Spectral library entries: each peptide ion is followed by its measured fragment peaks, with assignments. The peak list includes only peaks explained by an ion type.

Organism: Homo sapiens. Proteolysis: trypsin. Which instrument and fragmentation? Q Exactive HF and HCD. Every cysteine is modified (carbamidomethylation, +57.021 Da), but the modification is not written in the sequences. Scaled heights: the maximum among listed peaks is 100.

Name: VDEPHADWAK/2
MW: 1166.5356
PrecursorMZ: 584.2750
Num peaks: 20
102.055 23 imm(E)
110.072 38 imm(H)
129.102 65 y1-H2O
130.086 57 y1-NH3
147.113 100 y1
159.091 24 imm(W)
187.108 45 a2
215.103 81 b2
218.150 20 y2
364.179 29 y6(2+)
404.229 22 y3
412.706 67 y7(2+)
421.184 14 internal-PHAD
468.222 31 y8-H2O(2+)
519.256 15 y4
534.741 23 y9(2+)
590.292 63 y5
727.352 21 y6
764.325 14 b7
824.406 64 y7
Confidence: confident, 99%